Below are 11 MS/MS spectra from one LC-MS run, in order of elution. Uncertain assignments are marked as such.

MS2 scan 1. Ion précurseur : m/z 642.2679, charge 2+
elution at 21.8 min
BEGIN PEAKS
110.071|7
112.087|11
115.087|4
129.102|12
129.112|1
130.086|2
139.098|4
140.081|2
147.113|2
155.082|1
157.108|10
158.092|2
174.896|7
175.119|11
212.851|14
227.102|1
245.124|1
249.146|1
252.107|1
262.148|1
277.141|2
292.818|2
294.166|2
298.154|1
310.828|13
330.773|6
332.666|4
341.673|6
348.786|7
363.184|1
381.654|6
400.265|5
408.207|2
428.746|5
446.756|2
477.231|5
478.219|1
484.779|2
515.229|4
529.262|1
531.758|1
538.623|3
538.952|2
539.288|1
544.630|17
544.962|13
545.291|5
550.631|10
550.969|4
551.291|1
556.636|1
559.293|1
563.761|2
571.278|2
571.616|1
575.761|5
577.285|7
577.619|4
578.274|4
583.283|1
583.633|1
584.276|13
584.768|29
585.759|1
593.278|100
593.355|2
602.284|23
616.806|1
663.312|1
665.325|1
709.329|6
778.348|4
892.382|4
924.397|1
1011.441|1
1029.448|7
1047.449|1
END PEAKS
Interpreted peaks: 175.119 y(1) +R | 262.148 y(2) +S | 709.329 y(6) | 294.166 b(2) +RH | 408.207 b(3) +N | 157.108 y(1)-H2O | 158.092 y(1)-NH3 | 245.124 y(2)-NH3 | 778.348 y(7)-H3PO4 | 892.382 y(8)-H3PO4 | 1029.448 y(9)-H3PO4 | 515.229 y(9)-H3PO4^2 | 277.141 b(2)-NH3 | 477.231 b(4)-H3PO4 | 663.312 b(5)-H3PO4 | 924.397 b(8)-H3PO4 | 1011.441 b(9)-H3PO4 | 129.112 a(1) | 593.278 p-H3PO4^2 | 110.071 H immonium | 112.087 R-NH3 immonium
Best hit: RHNS[+79.9663]WSSSSR - almost certain, 98%
Formula: C48H75N20O20P; Theoretical neutral mass: 1282.5204 Da; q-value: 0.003

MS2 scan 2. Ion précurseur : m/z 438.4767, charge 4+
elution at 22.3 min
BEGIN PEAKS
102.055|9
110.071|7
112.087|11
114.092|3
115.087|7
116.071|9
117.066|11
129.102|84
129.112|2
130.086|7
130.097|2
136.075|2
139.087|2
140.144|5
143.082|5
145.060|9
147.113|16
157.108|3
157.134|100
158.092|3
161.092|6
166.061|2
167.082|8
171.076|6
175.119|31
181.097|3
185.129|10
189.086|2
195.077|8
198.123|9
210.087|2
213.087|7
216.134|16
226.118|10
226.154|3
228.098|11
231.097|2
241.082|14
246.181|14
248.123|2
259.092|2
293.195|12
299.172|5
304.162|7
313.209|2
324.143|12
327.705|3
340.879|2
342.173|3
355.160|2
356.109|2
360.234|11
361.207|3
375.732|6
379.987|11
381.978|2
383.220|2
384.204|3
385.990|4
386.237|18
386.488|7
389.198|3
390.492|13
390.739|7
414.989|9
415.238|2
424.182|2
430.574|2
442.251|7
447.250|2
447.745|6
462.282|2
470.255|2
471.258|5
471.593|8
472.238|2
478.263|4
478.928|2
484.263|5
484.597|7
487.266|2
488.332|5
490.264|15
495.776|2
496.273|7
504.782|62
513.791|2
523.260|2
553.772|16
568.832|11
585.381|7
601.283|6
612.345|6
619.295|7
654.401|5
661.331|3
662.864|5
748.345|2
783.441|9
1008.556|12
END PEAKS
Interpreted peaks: 175.119 y(1) +R | 360.234 y(3) +GK | 488.332 y(4) +K | 585.381 y(5) +P | 293.195 y(5)^2 | 553.772 y(9)^2 | 661.331 y(11)^2 +SK | 185.129 b(2) +AI | 157.108 y(1)-H2O | 158.092 y(1)-NH3 | 654.401 y(6)-H3PO4 | 327.705 y(6)-H3PO4^2 | 783.441 y(7)-H3PO4 | 1008.556 y(9)-H3PO4 | 504.782 y(9)-H3PO4^2 | 568.832 y(10)-H3PO4^2 | 612.345 y(11)-H3PO4^2 | 662.864 y(12)-H3PO4^2 | 157.134 a(2) | 355.160 internal PQE | 102.055 E immonium | 112.087 R-NH3 immonium | 129.112 R immonium
Best hit: AIGSTSKPQES[+79.9663]PKGKR - almost certain, 99%
Formula: C70H124N23O27P; Theoretical neutral mass: 1749.8775 Da; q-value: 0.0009

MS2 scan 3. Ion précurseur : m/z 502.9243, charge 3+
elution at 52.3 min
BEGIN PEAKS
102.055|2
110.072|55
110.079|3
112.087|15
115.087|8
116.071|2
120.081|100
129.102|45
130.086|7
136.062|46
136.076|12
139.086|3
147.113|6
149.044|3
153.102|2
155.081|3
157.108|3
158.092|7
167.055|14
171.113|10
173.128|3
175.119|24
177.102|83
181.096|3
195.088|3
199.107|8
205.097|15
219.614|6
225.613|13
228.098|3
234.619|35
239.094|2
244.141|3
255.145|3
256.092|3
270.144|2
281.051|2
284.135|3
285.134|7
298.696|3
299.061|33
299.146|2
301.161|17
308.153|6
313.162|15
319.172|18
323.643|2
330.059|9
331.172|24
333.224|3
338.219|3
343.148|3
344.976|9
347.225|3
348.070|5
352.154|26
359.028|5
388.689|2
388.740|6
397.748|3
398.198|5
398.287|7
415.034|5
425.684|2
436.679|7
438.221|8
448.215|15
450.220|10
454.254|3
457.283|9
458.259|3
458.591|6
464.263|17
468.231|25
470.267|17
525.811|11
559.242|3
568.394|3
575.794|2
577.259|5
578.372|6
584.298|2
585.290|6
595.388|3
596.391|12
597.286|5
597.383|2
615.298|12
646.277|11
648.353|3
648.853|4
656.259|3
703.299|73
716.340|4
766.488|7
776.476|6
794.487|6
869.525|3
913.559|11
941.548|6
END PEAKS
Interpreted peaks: 175.119 y(1) +R | 398.287 b(3) +LKR | 596.391 b(5) +PT | 298.696 b(5)^2 | 347.225 b(6)^2 +P | 794.487 b(7) +T | 397.748 b(7)^2 | 941.548 b(8) +F | 157.108 y(1)-H2O | 158.092 y(1)-NH3 | 244.141 y(2)-H3PO4 | 331.172 y(3)-H3PO4 | 468.231 y(4)-H3PO4 | 234.619 y(4)-H3PO4^2 | 615.298 y(5)-H3PO4 | 308.153 y(5)-H3PO4^2 | 716.340 y(6)-H3PO4 | 584.298 y(10)-H3PO4^2 | 648.353 y(11)-H3PO4^2 | 578.372 b(5)-H2O | 338.219 b(6)-H2O^2 | 776.476 b(7)-H2O | 388.740 b(7)-H2O^2 | 568.394 a(5) | 766.488 a(7) | 913.559 a(8) | 470.267 p-H3PO4^3 | 110.072 H immonium | 112.087 R-NH3 immonium | 120.081 F immonium | 648.853 y(11)-H3PO4^2 13C
Best hit: LKRPTPTFHSS[+79.9663]R - more likely than not, 70% / LKRPTPTFHS[+79.9663]SR - less likely, 30%
The fragments leave the site open.

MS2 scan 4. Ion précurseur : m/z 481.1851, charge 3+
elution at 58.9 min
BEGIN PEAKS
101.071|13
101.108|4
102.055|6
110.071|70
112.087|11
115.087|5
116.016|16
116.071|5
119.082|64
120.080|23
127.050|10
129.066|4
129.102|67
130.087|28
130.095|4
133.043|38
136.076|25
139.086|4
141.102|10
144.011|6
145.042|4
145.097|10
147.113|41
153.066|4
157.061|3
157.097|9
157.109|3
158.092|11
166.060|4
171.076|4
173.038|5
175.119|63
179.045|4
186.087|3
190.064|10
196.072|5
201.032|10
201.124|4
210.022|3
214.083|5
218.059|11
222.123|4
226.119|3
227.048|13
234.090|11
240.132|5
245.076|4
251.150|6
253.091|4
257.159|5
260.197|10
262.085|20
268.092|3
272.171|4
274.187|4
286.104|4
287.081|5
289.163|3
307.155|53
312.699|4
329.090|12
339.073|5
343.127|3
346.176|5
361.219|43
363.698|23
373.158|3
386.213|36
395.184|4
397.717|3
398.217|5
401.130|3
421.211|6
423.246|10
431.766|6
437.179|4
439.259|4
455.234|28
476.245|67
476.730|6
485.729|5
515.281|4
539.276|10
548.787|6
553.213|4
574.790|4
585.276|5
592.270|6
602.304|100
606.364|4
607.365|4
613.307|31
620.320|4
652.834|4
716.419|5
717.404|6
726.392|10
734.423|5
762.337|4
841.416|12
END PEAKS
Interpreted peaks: 175.119 y(1) +R | 274.187 y(2) +V | 361.219 y(3) +S | 476.245 y(4) +D | 613.307 y(5) +H | 307.155 y(5)^2 | 726.392 y(6) +L | 363.698 y(6)^2 | 841.416 y(7) +D | 421.211 y(7)^2 | 485.729 y(8)^2 +E | 218.059 b(2) +C[+57.0215]G | 157.109 y(1)-H2O | 158.092 y(1)-NH3 | 257.159 y(2)-NH3 | 476.730 y(8)-H2O^2 | 592.270 y(11)-H3PO4^2 | 287.081 b(3)-H3PO4 | 133.043 a(1) | 190.064 a(2) | 102.055 E immonium | 110.071 H immonium | 112.087 R-NH3 immonium
Best hit: C[+57.0215]GS[+79.9663]SEDLHDSVR - more likely than not, 80% / C[+57.0215]GSS[+79.9663]EDLHDSVR - less likely, 15%
The fragments leave the site open.

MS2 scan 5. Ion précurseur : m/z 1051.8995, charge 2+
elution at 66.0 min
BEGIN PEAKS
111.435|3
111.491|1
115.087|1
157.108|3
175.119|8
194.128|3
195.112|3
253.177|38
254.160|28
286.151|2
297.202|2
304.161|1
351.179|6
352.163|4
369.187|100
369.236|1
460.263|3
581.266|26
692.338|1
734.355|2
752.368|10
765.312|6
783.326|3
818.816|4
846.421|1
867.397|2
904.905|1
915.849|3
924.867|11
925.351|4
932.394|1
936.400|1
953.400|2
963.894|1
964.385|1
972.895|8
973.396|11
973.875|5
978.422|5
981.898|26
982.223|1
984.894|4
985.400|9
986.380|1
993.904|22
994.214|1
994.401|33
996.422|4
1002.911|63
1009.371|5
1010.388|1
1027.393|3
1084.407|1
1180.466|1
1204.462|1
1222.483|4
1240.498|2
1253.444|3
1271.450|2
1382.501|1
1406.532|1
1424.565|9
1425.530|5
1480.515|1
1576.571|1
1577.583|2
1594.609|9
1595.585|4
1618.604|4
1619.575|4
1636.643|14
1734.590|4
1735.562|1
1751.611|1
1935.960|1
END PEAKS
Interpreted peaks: 175.119 y(1) +R | 304.161 y(2) +E | 460.263 y(3) +R | 752.368 y(5) +YE | 867.397 y(6) +D | 1240.498 y(9) +EDE | 254.160 b(2) +RP | 369.187 b(3) +D | 581.266 b(5) +PD | 157.108 y(1)-H2O | 286.151 y(2)-H2O | 734.355 y(5)-H2O | 978.422 y(7)-H2O | 1222.483 y(9)-H2O | 1424.565 y(11)-H3PO4 | 1636.643 y(13)-H3PO4 | 818.816 y(13)-H3PO4^2 | 924.867 y(15)-H3PO4^2 | 351.179 b(3)-H2O | 352.163 b(3)-NH3 | 765.312 b(7)-H3PO4 | 1253.444 b(11)-H3PO4 | 915.849 b(15)-H3PO4^2 | 1002.911 p-H3PO4^2
Best hit: RPDPDS[+79.9663]DEDEDYERER - almost certain, 98%
Formula: C80H120N25O40P; Theoretical neutral mass: 2101.7862 Da; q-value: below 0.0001

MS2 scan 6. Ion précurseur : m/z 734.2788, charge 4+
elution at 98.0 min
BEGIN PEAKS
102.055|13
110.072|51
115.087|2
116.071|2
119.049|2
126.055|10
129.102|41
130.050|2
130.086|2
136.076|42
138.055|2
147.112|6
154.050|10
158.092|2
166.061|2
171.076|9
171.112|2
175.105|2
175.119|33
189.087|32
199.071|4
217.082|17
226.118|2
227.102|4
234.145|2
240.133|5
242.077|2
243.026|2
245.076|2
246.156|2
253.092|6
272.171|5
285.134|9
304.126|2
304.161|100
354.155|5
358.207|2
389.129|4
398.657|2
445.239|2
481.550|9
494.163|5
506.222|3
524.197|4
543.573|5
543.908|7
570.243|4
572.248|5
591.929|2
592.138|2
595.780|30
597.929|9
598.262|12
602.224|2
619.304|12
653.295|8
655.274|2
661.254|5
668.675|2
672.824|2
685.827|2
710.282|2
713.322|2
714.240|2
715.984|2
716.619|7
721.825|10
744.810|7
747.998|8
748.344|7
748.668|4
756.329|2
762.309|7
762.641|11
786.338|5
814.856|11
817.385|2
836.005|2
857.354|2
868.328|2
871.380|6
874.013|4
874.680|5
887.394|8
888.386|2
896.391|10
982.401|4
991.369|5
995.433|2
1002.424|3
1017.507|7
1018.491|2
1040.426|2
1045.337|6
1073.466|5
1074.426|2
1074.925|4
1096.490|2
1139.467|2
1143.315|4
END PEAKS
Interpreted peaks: 175.119 y(1) +R | 304.161 y(2) +E | 506.222 y(4) +SD | 619.304 y(5) +I | 871.380 y(7) +HD | 595.780 y(9)^2 +YR | 653.295 y(10)^2 +D | 721.825 y(11)^2 +H | 481.550 y(11)^3 | 786.338 y(12)^2 +E | 814.856 y(13)^2 +G | 543.573 y(13)^3 | 896.391 y(14)^2 +Y | 597.929 y(14)^3 | 982.401 y(16)^2 +GD | 655.274 y(16)^3 | 868.328 y(21)^3 | 217.082 b(2) +SE | 389.129 b(4) +DG | 1143.315 b(10) | 158.092 y(1)-NH3 | 713.322 y(11)-NH3^2 | 887.394 y(14)-H2O^2 | 1074.426 y(18)-H3PO4^2 | 199.071 b(2)-H2O | 1045.337 b(10)-H3PO4 | 189.087 a(2) | 245.076 internal ED | 253.092 internal HD | 102.055 E immonium | 110.072 H immonium | 136.076 Y immonium | 543.908 y(13)^3 13C | 598.262 y(14)^3 13C | 1074.925 y(18)-H3PO4^2 13C
Best hit: SEDGYHS[+79.9663]DGDYGEHDYRHDISDER - more likely than not, 65% / SEDGY[+79.9663]HSDGDYGEHDYRHDISDER - less likely, 30%
The fragments leave the site open.

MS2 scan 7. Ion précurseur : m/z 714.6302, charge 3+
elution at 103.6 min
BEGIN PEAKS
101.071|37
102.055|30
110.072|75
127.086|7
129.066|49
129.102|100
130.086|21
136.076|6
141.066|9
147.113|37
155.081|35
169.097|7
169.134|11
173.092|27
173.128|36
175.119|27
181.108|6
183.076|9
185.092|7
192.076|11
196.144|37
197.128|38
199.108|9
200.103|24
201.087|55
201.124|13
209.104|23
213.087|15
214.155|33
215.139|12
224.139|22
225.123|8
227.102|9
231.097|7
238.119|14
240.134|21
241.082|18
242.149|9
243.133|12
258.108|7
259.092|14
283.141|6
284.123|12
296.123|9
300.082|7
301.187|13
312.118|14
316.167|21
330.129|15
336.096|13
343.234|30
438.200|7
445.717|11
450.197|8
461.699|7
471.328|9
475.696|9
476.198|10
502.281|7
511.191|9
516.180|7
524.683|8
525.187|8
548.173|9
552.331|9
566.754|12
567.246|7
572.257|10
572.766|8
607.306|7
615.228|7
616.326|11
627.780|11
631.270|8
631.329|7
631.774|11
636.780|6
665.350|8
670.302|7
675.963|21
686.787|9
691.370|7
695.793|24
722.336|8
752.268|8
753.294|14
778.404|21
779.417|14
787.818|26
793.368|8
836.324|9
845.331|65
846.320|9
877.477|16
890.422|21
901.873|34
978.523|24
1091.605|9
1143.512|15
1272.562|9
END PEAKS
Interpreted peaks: 175.119 y(1) +R | 502.281 y(4) +GRN | 631.329 y(5) +E | 316.167 y(5)^2 | 438.200 y(7)^2 +ED | 566.754 y(9)^2 +QE | 631.270 y(10)^2 +E | 695.793 y(11)^2 +E | 753.294 y(12)^2 +D | 242.149 b(2) +QL | 243.133 y(4)-NH3^2 | 686.787 y(11)-H2O^2 | 787.818 y(13)-H3PO4^2 | 845.331 y(14)-H3PO4^2 | 901.873 y(15)-H3PO4^2 | 224.139 b(2)-H2O | 225.123 b(2)-NH3 | 101.071 a(1) | 214.155 a(2) | 102.055 E immonium | 631.774 y(10)^2 13C
Best hit: QLLDS[+79.9663]DEEQEEDEGRNR - highly likely, 90%
Formula: C80H129N26O41P; Theoretical neutral mass: 2140.8546 Da; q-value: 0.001

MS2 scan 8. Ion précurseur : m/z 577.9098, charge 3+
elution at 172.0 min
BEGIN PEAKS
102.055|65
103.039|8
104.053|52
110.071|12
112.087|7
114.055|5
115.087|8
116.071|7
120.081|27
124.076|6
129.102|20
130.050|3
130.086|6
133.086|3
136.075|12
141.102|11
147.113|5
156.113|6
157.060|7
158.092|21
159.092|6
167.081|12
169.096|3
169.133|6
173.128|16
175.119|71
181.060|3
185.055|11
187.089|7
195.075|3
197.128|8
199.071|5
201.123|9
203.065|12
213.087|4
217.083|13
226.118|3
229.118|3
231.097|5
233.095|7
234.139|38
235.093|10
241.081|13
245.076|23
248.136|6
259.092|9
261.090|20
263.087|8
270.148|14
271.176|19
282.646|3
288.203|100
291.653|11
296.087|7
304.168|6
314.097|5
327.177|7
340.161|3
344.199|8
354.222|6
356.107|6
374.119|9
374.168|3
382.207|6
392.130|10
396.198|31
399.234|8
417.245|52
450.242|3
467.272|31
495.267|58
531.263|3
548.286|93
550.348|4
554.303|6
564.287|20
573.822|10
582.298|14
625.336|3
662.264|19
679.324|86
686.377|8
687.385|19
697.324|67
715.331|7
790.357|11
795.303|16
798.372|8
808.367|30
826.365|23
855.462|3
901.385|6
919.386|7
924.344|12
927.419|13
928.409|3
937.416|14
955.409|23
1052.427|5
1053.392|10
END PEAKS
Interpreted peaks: 175.119 y(1) +R | 288.203 y(2) +L | 417.245 y(3) +E | 548.286 y(4) +M | 679.324 y(5) +M | 808.367 y(6) +E | 937.416 y(7) +E | 114.055 b(1) +[+42.0106]-A | 327.177 b(3) +RG | 795.303 b(7) | 924.344 b(8) +E | 1053.392 b(9) +E | 158.092 y(1)-NH3 | 271.176 y(2)-NH3 | 399.234 y(3)-H2O | 531.263 y(4)-NH3 | 790.357 y(6)-H2O | 396.198 b(4)-H3PO4 | 495.267 b(5)-H3PO4 | 248.136 b(5)-H3PO4^2 | 582.298 b(6)-H3PO4 | 662.264 b(6)-H2O | 291.653 b(6)-H3PO4^2 | 697.324 b(7)-H3PO4 | 826.365 b(8)-H3PO4 | 955.409 b(9)-H3PO4 | 185.055 internal SD-H2O | 203.065 internal SD | 217.083 internal DE-CO | 231.097 internal EE-CO | 233.095 internal EM-CO | 235.093 internal MM-CO | 241.081 internal EE-H2O | 245.076 internal DE | 259.092 internal EE | 261.090 internal EM | 263.087 internal MM | 356.107 internal DEE-H2O | 374.119 internal DEE | 392.130 internal EMM | 102.055 E immonium | 104.053 M immonium | 112.087 R-NH3 immonium
Best hit: [+42.0106]-ARGS[+79.9663]VSDEEMMELR - almost certain, 99%
Formula: C65H111N20O29PS2; Theoretical neutral mass: 1730.7005 Da; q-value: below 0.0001

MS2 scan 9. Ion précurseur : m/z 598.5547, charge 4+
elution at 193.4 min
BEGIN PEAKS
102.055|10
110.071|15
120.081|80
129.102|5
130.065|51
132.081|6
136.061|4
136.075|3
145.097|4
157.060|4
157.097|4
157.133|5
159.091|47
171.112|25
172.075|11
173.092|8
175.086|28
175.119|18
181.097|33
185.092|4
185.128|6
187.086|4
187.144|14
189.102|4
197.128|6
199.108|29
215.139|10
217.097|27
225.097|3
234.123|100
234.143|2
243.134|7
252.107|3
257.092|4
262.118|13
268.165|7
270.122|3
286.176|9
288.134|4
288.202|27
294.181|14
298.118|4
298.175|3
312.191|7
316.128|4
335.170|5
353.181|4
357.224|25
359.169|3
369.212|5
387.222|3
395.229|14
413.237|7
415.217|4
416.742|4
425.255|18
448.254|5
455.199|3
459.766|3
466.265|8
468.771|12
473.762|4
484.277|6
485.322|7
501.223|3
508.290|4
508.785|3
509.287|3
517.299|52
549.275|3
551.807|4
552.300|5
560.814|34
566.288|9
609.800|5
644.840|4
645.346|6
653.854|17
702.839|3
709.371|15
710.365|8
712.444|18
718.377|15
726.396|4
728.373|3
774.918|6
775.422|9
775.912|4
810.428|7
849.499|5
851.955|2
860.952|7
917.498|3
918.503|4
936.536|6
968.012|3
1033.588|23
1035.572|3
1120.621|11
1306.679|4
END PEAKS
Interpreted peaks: 175.119 y(1) +R | 288.202 y(2) +L | 455.199 y(3) +S[+79.9663] | 810.428 y(6) +NLK | 566.288 y(9)^2 +PSH | 609.800 y(10)^2 +S | 702.839 y(11)^2 +W | 262.118 b(2) +NF | 359.169 b(3) +P | 357.224 y(3)-H3PO4 | 485.322 y(4)-H3PO4 | 712.444 y(6)-H3PO4 | 849.499 y(7)-H3PO4 | 425.255 y(7)-H3PO4^2 | 936.536 y(8)-H3PO4 | 468.771 y(8)-H3PO4^2 | 1033.588 y(9)-H3PO4 | 517.299 y(9)-H3PO4^2 | 1120.621 y(10)-H3PO4 | 560.814 y(10)-H3PO4^2 | 1306.679 y(11)-H3PO4 | 653.854 y(11)-H3PO4^2 | 718.377 y(12)-H3PO4^2 | 774.918 y(13)-H3PO4^2 | 860.952 y(15)-H3PO4^2 | 917.498 y(16)-H3PO4^2 | 968.012 y(17)-H3PO4^2 | 234.123 a(2) | 145.097 internal TA-CO | 157.097 internal SP-CO | 157.133 internal AL-CO | 171.112 internal PT-CO | 173.092 internal TA | 181.097 internal PT-H2O | 185.092 internal SP | 185.128 internal AL | 187.144 internal TI-CO | 197.128 internal TI-H2O | 199.108 internal PT | 215.139 internal TI | 225.097 internal SH | 243.134 internal LE | 252.107 internal HN | 268.165 internal ITA-H2O | 286.176 internal ITA | 288.134 internal EW-CO | 294.181 internal PTI-H2O | 298.118 internal EW-H2O | 312.191 internal PTI | 316.128 internal EW | 387.222 internal TITA | 413.237 internal PTIT | 415.217 internal TALE | 484.277 internal PTITA | 549.275 internal PSHNL | 102.055 E immonium | 110.071 H immonium | 120.081 F immonium | 159.091 W immonium | 775.422 y(13)-H3PO4^2 13C
Best hit: NFPTITALEWSPSHNLKS[+79.9663]LR - almost certain, 99%
Formula: C105H164N29O33P; Theoretical neutral mass: 2390.1784 Da; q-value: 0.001

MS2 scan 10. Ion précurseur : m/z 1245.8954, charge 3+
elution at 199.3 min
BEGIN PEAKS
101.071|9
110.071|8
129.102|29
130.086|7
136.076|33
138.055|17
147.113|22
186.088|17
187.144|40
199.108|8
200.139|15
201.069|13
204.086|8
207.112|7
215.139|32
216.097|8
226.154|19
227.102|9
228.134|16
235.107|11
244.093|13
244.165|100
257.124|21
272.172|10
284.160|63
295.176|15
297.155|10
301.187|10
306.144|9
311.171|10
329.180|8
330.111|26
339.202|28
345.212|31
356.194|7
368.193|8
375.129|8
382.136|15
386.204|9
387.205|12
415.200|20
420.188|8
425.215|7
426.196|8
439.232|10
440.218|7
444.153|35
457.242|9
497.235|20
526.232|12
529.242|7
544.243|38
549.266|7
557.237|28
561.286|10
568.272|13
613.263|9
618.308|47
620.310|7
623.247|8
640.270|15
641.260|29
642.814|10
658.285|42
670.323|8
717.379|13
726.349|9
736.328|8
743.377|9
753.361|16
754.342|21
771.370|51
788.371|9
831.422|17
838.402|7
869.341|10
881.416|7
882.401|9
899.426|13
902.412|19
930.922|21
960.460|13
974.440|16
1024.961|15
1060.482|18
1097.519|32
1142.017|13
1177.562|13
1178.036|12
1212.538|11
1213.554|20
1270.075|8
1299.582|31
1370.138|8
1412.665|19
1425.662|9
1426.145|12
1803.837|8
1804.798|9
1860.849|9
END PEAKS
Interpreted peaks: 147.113 y(1) +K | 244.165 y(2) +P | 345.212 y(3) +T | 561.286 y(5) +SE | 618.308 y(6) +G | 717.379 y(7) +V | 831.422 y(8) +N | 960.460 y(9) +E | 1097.519 y(10) +H | 549.266 y(10)^2 | 1212.538 y(11) +D | 1299.582 y(12) +S | 1412.665 y(13) +L | 788.371 y(14)^2 +Y | 1803.837 y(16) +PM | 902.412 y(16)^2 | 1860.849 y(17) +G | 930.922 y(17)^2 | 974.440 y(18)^2 +S | 1024.961 y(19)^2 +T | 1060.482 y(20)^2 +A | 1142.017 y(21)^2 +Y | 1270.075 y(24)^2 +NAA | 1370.138 y(26)^2 +SL | 215.139 b(2) +TL | 382.136 b(3) +S[+79.9663] | 869.341 b(7) | 129.102 y(1)-H2O | 130.086 y(1)-NH3 | 226.154 y(2)-H2O | 1425.662 y(27)-NH3^2 | 284.160 b(3)-H3PO4 | 415.200 b(4)-H3PO4 | 544.243 b(5)-H3PO4 | 658.285 b(6)-H3PO4 | 771.370 b(7)-H3PO4 | 899.426 b(8)-H3PO4 | 187.144 a(2) | 186.088 internal NA | 199.108 internal TP | 200.139 internal NI-CO | 207.112 internal AY-CO | 216.097 internal QS | 228.134 internal NI | 235.107 internal AY | 244.093 internal EN | 257.124 internal NAA | 306.144 internal AAY | 311.171 internal IQS-H2O | 329.180 internal IQS | 356.194 internal NIQ | 386.204 internal SLNA | 420.188 internal NAAY | 101.071 Q immonium | 110.071 H immonium | 136.076 Y immonium
Best hit: TLS[+79.9663]MENIQSLNAAYATSGPMYLSDHENVGSETPK - highly likely, 95% / T[+79.9663]LSMENIQSLNAAYATSGPMYLSDHENVGSETPK - less likely, 5%
The fragments leave the site open.
Formula: C155H244N41O60PS2; Theoretical neutral mass: 3734.6481 Da; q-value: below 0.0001

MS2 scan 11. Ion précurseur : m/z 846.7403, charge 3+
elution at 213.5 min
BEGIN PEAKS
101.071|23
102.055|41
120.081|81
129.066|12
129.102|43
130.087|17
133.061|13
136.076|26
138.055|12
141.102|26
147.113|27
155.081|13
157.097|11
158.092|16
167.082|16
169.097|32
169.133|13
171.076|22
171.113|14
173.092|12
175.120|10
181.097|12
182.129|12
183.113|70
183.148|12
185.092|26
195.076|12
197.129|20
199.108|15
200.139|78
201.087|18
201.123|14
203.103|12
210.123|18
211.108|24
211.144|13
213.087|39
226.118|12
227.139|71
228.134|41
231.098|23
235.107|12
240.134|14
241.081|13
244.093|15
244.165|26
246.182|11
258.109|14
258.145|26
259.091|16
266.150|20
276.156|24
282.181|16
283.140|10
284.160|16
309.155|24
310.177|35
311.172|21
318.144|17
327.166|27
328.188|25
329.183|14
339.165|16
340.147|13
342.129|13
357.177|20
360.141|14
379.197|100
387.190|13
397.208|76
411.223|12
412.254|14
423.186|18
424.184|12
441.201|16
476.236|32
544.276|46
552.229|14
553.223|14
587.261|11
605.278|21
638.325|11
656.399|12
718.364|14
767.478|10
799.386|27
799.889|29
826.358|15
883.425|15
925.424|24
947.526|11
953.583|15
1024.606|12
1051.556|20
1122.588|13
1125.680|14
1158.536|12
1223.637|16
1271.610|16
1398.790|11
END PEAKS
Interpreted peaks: 147.113 y(1) +K | 276.156 y(2) +E | 203.103 y(3)^2 +E | 476.236 y(4) +A | 605.278 y(5) +E | 718.364 y(6) +L | 227.139 b(2) +[+42.0106]-AL | 328.188 b(3) +T | 129.102 y(1)-H2O | 130.087 y(1)-NH3 | 258.145 y(2)-H2O | 387.190 y(3)-H2O | 1158.536 y(10)-H3PO4 | 1271.610 y(11)-H3PO4 | 799.386 y(14)-H3PO4^2 | 310.177 b(3)-H2O | 397.208 b(4)-H2O | 544.276 b(5)-H2O | 266.150 internal PAP | 282.181 internal LPA | 309.155 internal PTQ-H2O | 327.166 internal PTQ | 357.177 internal DQL | 101.071 Q immonium | 102.055 E immonium | 120.081 F immonium | 799.889 y(14)-H3PO4^2 13C
Best hit: [+42.0106]-ALTSFLPAPTQLS[+79.9663]QDQLEAEEK - highly likely, 95%
Formula: C108H173N26O42P; Theoretical neutral mass: 2537.1938 Da

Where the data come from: The sample material stems from Homo sapiens. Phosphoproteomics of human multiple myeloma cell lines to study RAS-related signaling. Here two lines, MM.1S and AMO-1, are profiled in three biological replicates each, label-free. Enzymatic digestion was performed using trypsin. Fragment spectra were generated by HCD and measured on Q Exactive Plus.